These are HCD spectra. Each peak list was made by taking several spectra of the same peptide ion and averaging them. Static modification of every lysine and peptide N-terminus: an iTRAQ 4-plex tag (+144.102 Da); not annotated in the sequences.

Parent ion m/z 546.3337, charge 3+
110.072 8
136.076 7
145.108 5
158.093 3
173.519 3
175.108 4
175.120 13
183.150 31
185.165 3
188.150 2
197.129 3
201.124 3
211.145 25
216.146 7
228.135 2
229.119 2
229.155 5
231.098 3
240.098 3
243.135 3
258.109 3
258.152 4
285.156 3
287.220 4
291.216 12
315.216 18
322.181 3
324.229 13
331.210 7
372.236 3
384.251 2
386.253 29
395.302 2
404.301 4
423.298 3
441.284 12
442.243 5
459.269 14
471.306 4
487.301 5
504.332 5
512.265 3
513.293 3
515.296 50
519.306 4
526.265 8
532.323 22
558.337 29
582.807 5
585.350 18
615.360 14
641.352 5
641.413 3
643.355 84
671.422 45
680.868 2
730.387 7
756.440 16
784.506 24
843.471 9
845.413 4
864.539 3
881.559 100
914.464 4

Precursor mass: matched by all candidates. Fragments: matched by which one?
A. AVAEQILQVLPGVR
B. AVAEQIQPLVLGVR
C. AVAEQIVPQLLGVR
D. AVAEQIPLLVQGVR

The answer is D. Count of matched b and y ions: 10 for A, 10 for B, 10 for C and 14 for D.

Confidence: 99%
Labelled peaks:
mz,ion
175.120,y1
331.210,y3
459.269,y4
558.337,y5
671.422,y6
784.506,y7
881.559,y8
441.284,y8^2+
216.146,b1
315.216,b2
386.253,b3
515.296,b4
643.355,b5
756.440,b6
158.093,y1-NH3
442.243,y4-NH3
864.539,y8-NH3
188.150,a1
287.220,a2
487.301,a4
615.360,a5
183.150,int. IP-CO
211.145,int. IP
228.135,int. VQ
240.098,int. EQ-H2O
258.109,int. EQ
285.156,int. VQG
324.229,int. IPL
423.298,int. PLLV
145.108,cleaved tag